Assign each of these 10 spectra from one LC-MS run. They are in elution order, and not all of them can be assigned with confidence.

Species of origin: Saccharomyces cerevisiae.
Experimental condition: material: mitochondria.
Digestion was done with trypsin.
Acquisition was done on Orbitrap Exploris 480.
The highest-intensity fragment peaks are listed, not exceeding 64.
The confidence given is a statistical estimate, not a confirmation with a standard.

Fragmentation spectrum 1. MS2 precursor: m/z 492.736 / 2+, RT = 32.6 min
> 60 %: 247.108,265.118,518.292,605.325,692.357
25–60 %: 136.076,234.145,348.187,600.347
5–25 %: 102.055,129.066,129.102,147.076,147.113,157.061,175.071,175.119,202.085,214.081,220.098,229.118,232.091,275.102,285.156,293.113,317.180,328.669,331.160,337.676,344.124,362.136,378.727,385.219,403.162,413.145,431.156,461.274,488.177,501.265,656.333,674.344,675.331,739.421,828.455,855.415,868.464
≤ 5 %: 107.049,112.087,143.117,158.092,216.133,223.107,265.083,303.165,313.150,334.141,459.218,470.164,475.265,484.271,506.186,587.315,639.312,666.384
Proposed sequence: EYSSGINSK (near certain, 99%)
Labelled peaks: y7 (692.357) | a2 (265.118) | y5 (518.292) | y6 (605.325) | imm Y (136.076) | y3 (348.187) | y2 (234.145) | b2-H2O (275.102) | y4 (461.274) | b3-H2O (362.136) | y3-NH3 (331.160) | a1 (102.055) | int(SS-CO) (147.076) | y7-H2O (674.344) | y1-H2O (129.102) | y1 (147.113) | b2 (293.113) | int(SS) (175.071) | y7-H2O(2+) (337.676) | int(SS-H2O) (157.061) | y7-NH3 (675.331) | int(SSG-H2O) (214.081) | int(GIN) (285.156) | y5-NH3 (501.265) | int(SSG) (232.091) | y8 (855.415) | y2-H2O (216.133) | y6(2+) (303.165) | y6-H2O (587.315) | b5-H2O (506.186)

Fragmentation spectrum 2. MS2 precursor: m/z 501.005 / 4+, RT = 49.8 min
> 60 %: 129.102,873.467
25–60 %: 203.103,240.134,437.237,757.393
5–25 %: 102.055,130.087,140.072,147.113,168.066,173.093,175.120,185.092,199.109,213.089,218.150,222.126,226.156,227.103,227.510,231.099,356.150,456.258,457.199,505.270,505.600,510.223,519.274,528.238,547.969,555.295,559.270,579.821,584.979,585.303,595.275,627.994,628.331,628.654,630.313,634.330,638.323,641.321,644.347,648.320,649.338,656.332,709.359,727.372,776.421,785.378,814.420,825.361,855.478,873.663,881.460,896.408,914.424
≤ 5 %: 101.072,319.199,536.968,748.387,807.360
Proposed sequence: TEEKPEETAIPKEEATAK (near certain, 99%)
Labelled peaks: y1-H2O (129.102) | y8 (873.467) | y8(2+) (437.237) | a2 (203.103) | y14(2+) (757.393) | y6 (648.320) | y1 (147.113) | b2 (231.099) | imm E (102.055) | int(KP) (226.156) | y1-NH3 (130.087) | y7 (776.421) | y5 (519.274) | y2 (218.150) | int(PE) (227.103) | b2-H2O (213.089) | y14(3+) iso1 (505.600) | int(PE-CO) (199.109) | y6-H2O (630.313) | b7-H2O (825.361) | y15(3+) (547.969) | y11(2+) (579.821) | int(TA) (173.093) | y14(3+) (505.270) | y12(2+) (644.347) | y3 (319.199) | y14-H2O(2+) (748.387)

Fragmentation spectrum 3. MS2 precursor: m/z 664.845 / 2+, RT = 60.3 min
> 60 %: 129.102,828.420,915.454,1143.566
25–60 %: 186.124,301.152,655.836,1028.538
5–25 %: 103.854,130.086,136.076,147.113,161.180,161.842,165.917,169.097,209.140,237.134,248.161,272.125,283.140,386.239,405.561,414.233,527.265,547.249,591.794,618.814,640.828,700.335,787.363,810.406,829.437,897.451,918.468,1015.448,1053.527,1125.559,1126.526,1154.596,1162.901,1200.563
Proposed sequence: unassigned

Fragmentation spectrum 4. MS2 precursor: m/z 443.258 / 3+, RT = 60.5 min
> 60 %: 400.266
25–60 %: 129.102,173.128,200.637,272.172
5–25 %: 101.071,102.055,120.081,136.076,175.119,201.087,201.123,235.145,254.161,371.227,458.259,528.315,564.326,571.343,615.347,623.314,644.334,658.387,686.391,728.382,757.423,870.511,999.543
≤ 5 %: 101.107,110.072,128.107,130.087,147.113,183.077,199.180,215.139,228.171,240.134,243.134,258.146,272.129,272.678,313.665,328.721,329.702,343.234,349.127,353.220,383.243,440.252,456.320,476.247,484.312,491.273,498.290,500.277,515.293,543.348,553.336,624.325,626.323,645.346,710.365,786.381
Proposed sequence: TVKELIEDPRK (near certain, 99%)
Labelled peaks: y3 (400.266) | a2 (173.128) | y1-H2O (129.102) | y3(2+) (200.637) | y5 (644.334) | b5 (571.343) | imm E (102.055) | b4 (458.259) | y9(2+) (564.326) | y6 (757.423) | int(KEL) (371.227) | y7 (870.511) | y8 (999.543) | b2 (201.123) | int(PR) (254.161) | b5-H2O (553.336) | y8(2+) (500.277) | b4-H2O (440.252) | y4(2+) (258.146) | y1 (147.113) | y5-H2O (626.323) | int(EL) (243.134) | int(EL-CO) (215.139) | int(KELI) (484.312) | y3-NH3 (383.243) | y5-H2O(2+) (313.665) | a5 (543.348) | int(VK) (228.171) | y1-NH3 (130.087) | y4 (515.293) | int(KEL-H2O) (353.220) | y8-H2O(2+) (491.273) | imm K (101.107)

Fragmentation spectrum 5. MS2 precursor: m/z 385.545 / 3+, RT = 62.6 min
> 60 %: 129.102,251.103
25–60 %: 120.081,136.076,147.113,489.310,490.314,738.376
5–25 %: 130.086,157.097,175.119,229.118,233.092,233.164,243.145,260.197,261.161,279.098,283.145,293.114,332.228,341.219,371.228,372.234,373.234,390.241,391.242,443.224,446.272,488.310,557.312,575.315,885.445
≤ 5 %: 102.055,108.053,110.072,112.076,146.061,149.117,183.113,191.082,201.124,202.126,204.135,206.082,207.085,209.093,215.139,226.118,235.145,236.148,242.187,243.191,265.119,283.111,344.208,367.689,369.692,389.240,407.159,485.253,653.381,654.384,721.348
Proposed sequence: GVIFYENKGK (near certain, 99%)
Labelled peaks: a2 (129.102) | imm F (120.081) | imm Y (136.076) | y6 (738.376) | y1 (147.113) | int(IF-CO) (233.164) | y5 (575.315) | y7 (885.445) | y1-NH3 (130.086) | b2 (157.097) | y7(2+) (443.224) | y4 (446.272) | y3 (332.228) | int(IF) (261.161) | int(NK) (243.145) | int(YE) (293.114) | y2 (204.135) | y6-NH3 (721.348) | y6(2+) (369.692) | imm E (102.055) | int(YE-CO) (265.119) | int(YEN) (407.159) | a3 (242.187)

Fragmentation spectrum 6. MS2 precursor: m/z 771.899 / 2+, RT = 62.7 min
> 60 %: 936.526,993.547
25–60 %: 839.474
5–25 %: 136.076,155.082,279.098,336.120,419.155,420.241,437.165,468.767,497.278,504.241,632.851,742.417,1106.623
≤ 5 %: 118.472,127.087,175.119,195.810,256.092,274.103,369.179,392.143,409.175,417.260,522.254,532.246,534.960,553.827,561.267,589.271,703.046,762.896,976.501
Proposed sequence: YDGTLGPPPVENKR (near certain, 99%)
Labelled peaks: y9 (993.547) | y8 (936.526) | y7 (839.474) | y8(2+) (468.767) | y10 (1106.623) | y6 (742.417) | imm Y (136.076) | y7(2+) (420.241) | y9(2+) (497.278) | b4-H2O (419.155) | b2 (279.098) | b3 (336.120) | b4 (437.165) | y12(2+) (632.851) | int(GP) (155.082) | int(DGT) (274.103) | y3 (417.260) | int(DGT-H2O) (256.092) | b5-H2O (532.246) | y1 (175.119) | precursor-H2O(2+) (762.896) | int(GP-CO) (127.087)

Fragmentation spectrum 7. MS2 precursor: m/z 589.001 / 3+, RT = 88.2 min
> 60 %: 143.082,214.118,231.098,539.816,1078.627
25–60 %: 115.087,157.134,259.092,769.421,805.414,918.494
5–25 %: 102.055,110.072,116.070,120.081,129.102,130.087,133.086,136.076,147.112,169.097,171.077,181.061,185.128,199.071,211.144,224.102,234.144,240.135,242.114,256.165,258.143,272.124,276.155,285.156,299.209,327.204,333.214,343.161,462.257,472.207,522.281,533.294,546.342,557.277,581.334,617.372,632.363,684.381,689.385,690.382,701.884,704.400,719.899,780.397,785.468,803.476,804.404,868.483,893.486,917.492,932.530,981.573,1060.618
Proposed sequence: AAALASTTPLVHVASVEK (near certain, 99%)
Labelled peaks: y10 (1078.627) | b3 (214.118) | y10(2+) (539.816) | b2 (143.082) | y7 (769.421) | int(AL-CO) (157.134) | a2 (115.087) | y1 (147.112) | y14(2+) (719.899) | y13(2+) (684.381) | y8 (868.483) | int(AL) (185.128) | y1-H2O (129.102) | b4 (327.204) | int(PL) (211.144) | y6 (632.363) | y4 (462.257) | a4 (299.209) | y5 (533.294) | y10-H2O (1060.618) | y9 (981.573) | int(AAL) (256.165) | imm E (102.055) | imm H (110.072) | y1-NH3 (130.087) | int(PLVHV) (546.342) | y11-H2O(2+) (581.334) | y2-H2O (258.143) | y2 (276.155)

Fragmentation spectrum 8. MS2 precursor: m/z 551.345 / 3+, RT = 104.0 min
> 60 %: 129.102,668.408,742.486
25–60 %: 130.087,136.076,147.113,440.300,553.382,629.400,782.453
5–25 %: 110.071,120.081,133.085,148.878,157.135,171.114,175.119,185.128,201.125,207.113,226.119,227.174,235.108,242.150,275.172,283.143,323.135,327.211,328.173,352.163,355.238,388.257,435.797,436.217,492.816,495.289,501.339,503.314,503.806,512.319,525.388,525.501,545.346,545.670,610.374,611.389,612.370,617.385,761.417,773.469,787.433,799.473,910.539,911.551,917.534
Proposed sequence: RGLLIDNKLQLLGAK (near certain, 99%)
Labelled peaks: b6 (668.408) | y1-H2O (129.102) | y7 (742.486) | b4 (440.300) | y1 (147.113) | y6 (629.400) | b7 (782.453) | b5 (553.382) | y1-NH3 (130.087) | y3 (275.172) | a5 (525.388) | y5 (501.339) | y6-NH3 (612.370) | precursor-NH3(3+) (545.670) | y4 (388.257) | b9-NH3(2+) (503.806) | int(LQ) (242.150) | y9(2+) (492.816) | b8 (910.539) | b3 (327.211) | y2-NH3 (201.125) | y8(2+) (435.797) | b9(2+) (512.319) | b9-H2O(2+) (503.314) | precursor-H2O(3+) (545.346) | int(GL) (171.114) | int(LL) (227.174)

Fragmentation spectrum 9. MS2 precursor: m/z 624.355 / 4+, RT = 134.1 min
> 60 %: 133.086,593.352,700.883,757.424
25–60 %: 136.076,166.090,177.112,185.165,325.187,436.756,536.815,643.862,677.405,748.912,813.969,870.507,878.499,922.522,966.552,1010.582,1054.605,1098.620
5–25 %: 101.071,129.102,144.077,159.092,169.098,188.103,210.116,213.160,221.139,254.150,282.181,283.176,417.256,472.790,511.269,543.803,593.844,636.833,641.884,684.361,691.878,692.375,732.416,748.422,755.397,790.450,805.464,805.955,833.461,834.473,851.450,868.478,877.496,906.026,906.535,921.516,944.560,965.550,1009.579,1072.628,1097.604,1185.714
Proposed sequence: VILDNEALLLNTVVDARIDGRGK (very likely, 90%)
Labelled peaks: y13(2+) (700.883) | y14(2+) (757.424) | a2 (185.165) | y12(2+) (643.862) | y8(2+) (436.756) | y15(2+) (813.969) | y14-NH3(2+) (748.912) | y16(2+) (870.507) | y13-NH3(2+) (692.375) | b7 (755.397) | y10(2+) (543.803) | y4 (417.256) | b2 (213.160) | y13-H2O(2+) (691.878) | y14-H2O(2+) (748.422) | y17(2+) iso1 (906.535) | b8 (868.478) | y17(2+) (906.026) | b6 (684.361) | y1-H2O (129.102) | b8-NH3 (851.450)

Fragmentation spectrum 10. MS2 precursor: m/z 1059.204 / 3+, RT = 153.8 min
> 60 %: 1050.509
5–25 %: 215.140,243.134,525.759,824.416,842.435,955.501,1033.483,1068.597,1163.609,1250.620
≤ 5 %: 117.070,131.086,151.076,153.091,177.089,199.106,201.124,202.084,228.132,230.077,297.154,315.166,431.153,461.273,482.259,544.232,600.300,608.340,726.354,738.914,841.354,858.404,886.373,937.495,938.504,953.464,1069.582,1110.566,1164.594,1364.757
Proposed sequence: EIIGSLNDLINSLNDSNLSIPESEFNSIK (very likely, 90%)
Labelled peaks: y9 (1050.509) | y11 (1250.620) | y9(2+) (525.759) | y7 (824.416) | y10 (1163.609) | a2 (215.140) | b9 (955.501) | b2 (243.134) | b10 (1068.597) | b8 (842.435) | y9-NH3 (1033.483) | y5 (608.340) | int(SLN) (315.166) | y4 (461.273) | b5-H2O (482.259) | int(SL) (201.124) | int(SLN-H2O) (297.154) | int(ND) (230.077) | b9-H2O (937.495) | b13-H2O (1364.757) | y8 (953.464) | int(NDSN) (431.153) | int(NS) (202.084)